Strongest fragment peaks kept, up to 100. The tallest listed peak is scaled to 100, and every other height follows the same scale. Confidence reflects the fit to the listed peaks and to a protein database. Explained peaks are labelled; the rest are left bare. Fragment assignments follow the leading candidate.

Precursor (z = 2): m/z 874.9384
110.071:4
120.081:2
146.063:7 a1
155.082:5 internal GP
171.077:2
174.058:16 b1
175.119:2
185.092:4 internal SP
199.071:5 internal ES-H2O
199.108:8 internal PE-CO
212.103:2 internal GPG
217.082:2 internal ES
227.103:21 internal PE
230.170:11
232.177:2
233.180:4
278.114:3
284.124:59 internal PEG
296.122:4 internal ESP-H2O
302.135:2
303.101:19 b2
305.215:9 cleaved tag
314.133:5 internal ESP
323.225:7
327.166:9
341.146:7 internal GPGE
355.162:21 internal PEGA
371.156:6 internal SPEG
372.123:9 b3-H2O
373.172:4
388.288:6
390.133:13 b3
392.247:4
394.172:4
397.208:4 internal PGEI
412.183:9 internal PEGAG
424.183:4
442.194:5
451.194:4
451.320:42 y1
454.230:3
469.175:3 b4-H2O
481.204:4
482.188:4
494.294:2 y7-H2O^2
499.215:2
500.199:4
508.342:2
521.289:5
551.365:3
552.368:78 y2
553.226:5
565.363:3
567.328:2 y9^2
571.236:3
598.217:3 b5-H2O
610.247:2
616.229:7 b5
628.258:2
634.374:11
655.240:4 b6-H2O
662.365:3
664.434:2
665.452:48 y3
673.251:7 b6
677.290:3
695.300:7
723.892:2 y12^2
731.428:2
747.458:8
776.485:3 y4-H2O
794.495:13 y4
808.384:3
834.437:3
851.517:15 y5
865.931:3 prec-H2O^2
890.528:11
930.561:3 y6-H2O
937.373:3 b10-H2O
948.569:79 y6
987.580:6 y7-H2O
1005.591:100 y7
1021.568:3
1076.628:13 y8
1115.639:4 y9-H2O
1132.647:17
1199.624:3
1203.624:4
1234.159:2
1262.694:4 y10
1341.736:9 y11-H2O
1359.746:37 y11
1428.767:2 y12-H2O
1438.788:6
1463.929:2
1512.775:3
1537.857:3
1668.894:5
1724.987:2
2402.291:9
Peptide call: (ac)-MESPEGAGPGEITK(tmtpro)
Certainty: 99%
PTMs: acetylation on the N-terminus and a TMTpro tag on K14; Elemental formula: C68[13C]7H122N16[15N]2O27S; Mass error: -0.0 ppm; Share of listed intensity explained: 76%; Bond coverage: 13 of 13; Order taken from the database: none

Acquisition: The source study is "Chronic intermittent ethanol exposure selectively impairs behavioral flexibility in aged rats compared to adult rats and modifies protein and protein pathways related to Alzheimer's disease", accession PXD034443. Sample organism: Rattus norvegicus. Sample conditions: material: hippocampus; time: young adult (8 weeks old at start); tmt mix: ethanol gavage and water gavage rats; fraction: 6. Peptides were produced with trypsin as the protease. Data acquired on Q Exactive HF.